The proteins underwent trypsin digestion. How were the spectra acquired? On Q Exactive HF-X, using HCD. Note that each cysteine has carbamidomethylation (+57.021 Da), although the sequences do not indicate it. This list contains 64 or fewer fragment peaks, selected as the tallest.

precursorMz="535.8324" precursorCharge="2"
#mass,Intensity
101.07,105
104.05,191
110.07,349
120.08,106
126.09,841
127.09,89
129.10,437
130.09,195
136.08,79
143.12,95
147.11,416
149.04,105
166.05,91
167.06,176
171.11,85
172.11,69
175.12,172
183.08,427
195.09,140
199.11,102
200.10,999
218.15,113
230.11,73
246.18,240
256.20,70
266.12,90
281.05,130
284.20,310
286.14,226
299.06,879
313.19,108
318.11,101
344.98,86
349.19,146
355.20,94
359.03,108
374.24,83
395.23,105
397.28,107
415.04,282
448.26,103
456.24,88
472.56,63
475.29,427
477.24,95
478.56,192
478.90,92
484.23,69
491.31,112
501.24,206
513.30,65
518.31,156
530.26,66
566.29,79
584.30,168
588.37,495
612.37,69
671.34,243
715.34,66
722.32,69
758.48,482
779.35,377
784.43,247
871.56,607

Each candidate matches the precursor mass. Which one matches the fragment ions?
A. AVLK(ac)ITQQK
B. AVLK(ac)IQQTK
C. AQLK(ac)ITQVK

C
How many b and y ions match? 3 for A, 3 for B and 9 for C.

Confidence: secure, 99%
Assignments: [(147.11, "y1+"), (246.18, "y2+"), (374.24, "y3+"), (475.29, "y4+"), (588.37, "y5+"), (758.48, "y6+"), (871.56, "y7+"), (200.10, "b2+"), (313.19, "b3+"), (129.10, "y1-H2O+"), (130.09, "y1-NH3+"), (491.31, "y8-H2O++"), (183.08, "b2-NH3+"), (172.11, "a2+"), (397.28, "LK(ac)I internal"), (513.30, "K(ac)ITQ internal"), (101.07, "imm. Q"), (126.09, "imm. K(ac)-NH3"), (143.12, "imm. K(ac)")]